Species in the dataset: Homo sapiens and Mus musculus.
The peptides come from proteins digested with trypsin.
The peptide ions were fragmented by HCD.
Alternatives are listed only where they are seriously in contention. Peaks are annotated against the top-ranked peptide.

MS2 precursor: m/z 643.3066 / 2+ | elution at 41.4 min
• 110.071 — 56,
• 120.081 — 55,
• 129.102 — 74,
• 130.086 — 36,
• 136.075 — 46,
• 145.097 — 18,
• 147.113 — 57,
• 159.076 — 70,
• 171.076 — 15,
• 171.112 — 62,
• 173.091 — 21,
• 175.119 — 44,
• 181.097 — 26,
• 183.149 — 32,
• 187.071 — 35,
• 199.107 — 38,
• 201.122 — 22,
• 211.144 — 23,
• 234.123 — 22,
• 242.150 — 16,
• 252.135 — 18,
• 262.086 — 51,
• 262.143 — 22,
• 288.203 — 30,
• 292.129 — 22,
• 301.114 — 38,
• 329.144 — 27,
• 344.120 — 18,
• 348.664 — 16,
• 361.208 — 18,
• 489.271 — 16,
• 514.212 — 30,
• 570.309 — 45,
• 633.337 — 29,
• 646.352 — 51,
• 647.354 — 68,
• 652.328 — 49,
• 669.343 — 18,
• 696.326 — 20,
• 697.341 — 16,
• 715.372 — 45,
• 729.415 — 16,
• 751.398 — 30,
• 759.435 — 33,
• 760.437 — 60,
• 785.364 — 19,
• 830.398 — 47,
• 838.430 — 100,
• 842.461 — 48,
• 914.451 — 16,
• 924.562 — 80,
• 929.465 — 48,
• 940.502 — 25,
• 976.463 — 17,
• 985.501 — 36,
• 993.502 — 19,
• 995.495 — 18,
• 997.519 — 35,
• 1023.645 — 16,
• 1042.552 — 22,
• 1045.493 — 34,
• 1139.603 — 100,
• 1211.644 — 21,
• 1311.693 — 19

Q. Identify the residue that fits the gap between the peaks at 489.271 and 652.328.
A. It works out to 163.057, which fits tyrosine (Y) (residue mass 163.063).

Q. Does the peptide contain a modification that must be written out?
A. No.

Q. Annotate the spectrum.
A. {"147.113": "y1+", "262.143": "y2+", "361.208": "y3+", "489.271": "y4+", "652.328": "y5+", "751.398": "y6+", "838.430": "y7+", "985.501": "y8+", "187.071": "b2+", "301.114": "b3+", "129.102": "y1-H2O+", "130.086": "y1-NH3+", "159.076": "a2+", "120.081": "imm. F", "136.075": "imm. Y"}

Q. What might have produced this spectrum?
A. DANFSVYQVDK
P(correct): 0.99
Competing matches: n/a

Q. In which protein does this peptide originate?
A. PH and SEC7 domain-containing protein 3 (Psd3, Q2PFD7, Mus musculus), residues 155 to 165.

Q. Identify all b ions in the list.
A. b2 and b3.

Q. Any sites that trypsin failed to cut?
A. Count: 0.

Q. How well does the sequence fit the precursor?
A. Error in ppm: 0.0 (calculated m/z 643.3066).